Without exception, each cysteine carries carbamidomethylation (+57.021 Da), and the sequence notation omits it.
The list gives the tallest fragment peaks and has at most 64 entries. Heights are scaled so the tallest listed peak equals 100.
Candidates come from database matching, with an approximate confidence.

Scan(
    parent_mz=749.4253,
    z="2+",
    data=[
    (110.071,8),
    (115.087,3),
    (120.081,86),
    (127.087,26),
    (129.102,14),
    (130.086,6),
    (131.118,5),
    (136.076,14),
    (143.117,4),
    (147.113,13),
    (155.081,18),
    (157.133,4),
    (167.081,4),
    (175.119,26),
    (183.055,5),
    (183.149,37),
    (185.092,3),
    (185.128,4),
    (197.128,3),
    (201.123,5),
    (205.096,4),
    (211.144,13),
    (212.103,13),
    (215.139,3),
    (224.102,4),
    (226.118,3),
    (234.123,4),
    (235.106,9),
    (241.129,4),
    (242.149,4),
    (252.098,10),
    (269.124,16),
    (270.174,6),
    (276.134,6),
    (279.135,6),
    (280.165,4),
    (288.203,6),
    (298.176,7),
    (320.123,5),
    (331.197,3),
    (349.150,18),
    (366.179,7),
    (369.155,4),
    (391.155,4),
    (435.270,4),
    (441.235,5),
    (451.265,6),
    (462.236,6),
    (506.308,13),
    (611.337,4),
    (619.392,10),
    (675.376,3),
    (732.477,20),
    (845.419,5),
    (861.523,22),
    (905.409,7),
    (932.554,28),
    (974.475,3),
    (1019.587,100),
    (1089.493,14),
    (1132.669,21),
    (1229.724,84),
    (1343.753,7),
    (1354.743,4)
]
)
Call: GPNPISAELLAFIR
Probability correct: 99%
Mods: none | Formula: C69H112N18O19 | Calculated mass: 1496.8351 Da | Backbone bonds with an ion: 12 of 13 | Neutral mass: 1496.836 Da | Order not shown by the fragments: G1-P2
Fragment assignments:
* 120.081 = F immonium
* 127.087 = a2
* 155.081 = b2
* 157.133 = internal-LA-CO
* 175.119 = y1
* 183.149 = internal-PI-CO
* 185.128 = internal-LA
* 201.123 = internal-IS
* 211.144 = internal-PI
* 212.103 = internal-PN
* 241.129 = a3
* 252.098 = b3-NH3
* 269.124 = b3
* 280.165 = internal-PIS-H2O
* 288.203 = y2
* 298.176 = internal-PIS
* 349.150 = b4-NH3
* 366.179 = b4
* 435.270 = y3
* 462.236 = b5-NH3
* 506.308 = y4
* 611.337 = internal-PISAEL
* 619.392 = y5
* 732.477 = y6
* 861.523 = y7
* 932.554 = y8
* 1019.587 = y9
* 1132.669 = y10
* 1229.724 = y11

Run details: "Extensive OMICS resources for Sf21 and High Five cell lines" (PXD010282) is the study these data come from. The study covers Spodoptera frugiperda and Trichoplusia ni. Experimental condition: strain: Sf21; material: cells; extract: tryptic peptides, high pH reversed-phase prefractionated; method: MaxQuant Andromeda peak list, HCD FTMS. Proteins were subjected to digestion with trypsin. The software merged each recognised isotope cluster into one peak at charge 1.